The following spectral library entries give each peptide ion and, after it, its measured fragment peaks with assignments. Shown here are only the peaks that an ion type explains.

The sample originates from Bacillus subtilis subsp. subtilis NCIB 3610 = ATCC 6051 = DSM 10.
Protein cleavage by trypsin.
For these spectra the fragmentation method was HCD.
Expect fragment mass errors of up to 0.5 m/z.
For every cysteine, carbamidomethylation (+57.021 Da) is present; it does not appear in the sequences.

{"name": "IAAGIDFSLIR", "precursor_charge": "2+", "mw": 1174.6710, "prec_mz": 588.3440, "MZ": [228.1,256.2,285.2,288.1,313.2,401.1,488.1,579.5,635.3,636.4,750.2,751.3,863.4,864.3,920.7,991.5,992.5,1062.5,1063.6], "rel": [104,182,242,104,284,74,232,136,429,93,944,298,204,77,875,999,334,484,262], "label": ["a3","b3","a4","y2","b4","y3","y4","parent-18^2+","y5","y5 isotope","y6","y6 isotope","y7","y7 isotope","y8","y9","y9 isotope","y10","y10 isotope"]}
Assignment confidence: 99%